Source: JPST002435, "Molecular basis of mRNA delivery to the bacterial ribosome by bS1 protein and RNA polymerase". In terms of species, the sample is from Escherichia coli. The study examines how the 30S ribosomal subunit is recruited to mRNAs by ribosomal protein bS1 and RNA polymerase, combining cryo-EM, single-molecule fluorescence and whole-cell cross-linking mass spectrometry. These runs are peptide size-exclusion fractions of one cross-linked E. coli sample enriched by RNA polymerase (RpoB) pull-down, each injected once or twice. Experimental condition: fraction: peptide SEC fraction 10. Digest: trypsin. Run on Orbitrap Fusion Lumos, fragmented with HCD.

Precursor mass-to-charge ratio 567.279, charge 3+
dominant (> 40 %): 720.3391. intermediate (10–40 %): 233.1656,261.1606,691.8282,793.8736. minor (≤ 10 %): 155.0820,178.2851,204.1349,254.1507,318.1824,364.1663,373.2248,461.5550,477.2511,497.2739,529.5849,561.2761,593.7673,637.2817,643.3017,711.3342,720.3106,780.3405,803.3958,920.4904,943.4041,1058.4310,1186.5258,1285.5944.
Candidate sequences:
  IFGPVKDYE(me)C(cam)LC(cam)GK: strong
Modifications: methylation on E9, carbamidomethylation on C10 and carbamidomethylation on C12
Molecular formula: C76H118N18O22S2
Calculated monoisotopic mass: 1698.8109 Da
Bond coverage: 12 of 13
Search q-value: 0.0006
Source protein: DNA-directed RNA polymerase subunit beta' (rpoC, P0A8T8)
Residues: 61-74
Organism: Escherichia coli
Stretches of unproven order: G13-K14
Peak assignments: 204.1349 y2 +GK, 364.1663 y3 +C(cam), 477.2511 y4 +L, 637.2817 y5 +C(cam), 780.3405 y6 +E(me), 943.4041 y7 +Y, 1058.4310 y8 +D, 1186.5258 y9 +K, 593.7673 y9++, 1285.5944 y10 +V, 643.3017 y10++, 691.8282 y11++ +P, 461.5550 y11+++, 720.3391 y12++ +G, 793.8736 y13++ +F, 529.5849 y13+++, 261.1606 b2 +IF, 318.1824 b3 +G, 920.4904 b8, 711.3342 y12-H2O++, 233.1656 a2, 561.2761 precursor-H2O+++, 155.0820 internal GP, 254.1507 internal GPV